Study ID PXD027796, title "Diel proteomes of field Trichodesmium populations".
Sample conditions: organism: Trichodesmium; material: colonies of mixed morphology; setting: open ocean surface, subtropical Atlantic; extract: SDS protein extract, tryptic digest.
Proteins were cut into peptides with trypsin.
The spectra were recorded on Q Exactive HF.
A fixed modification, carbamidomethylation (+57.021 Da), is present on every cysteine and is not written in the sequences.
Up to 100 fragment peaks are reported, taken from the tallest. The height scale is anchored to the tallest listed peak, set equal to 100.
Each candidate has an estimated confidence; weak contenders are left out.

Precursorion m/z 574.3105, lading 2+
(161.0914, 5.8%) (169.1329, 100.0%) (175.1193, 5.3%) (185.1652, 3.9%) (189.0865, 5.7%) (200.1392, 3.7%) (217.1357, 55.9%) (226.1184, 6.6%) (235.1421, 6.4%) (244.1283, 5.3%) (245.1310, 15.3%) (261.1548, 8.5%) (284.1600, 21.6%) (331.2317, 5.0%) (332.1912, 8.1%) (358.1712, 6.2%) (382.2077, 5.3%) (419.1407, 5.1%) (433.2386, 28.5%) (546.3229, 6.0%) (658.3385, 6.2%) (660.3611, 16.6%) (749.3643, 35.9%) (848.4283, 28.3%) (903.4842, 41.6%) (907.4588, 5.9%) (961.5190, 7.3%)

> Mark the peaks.
217.1357 [a2+], 244.1283 [y2-NH3+], 245.1310 [b2+], 261.1548 [y2+], 332.1912 [y3+], 358.1712 [SGVN internal], 433.2386 [y4+], 546.3229 [y5+], 660.3611 [y6+], 903.4842 [y9+]

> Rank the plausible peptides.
{"LMSGVNITANK": "99%"}

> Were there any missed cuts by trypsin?
None were missed.

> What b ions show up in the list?
b2.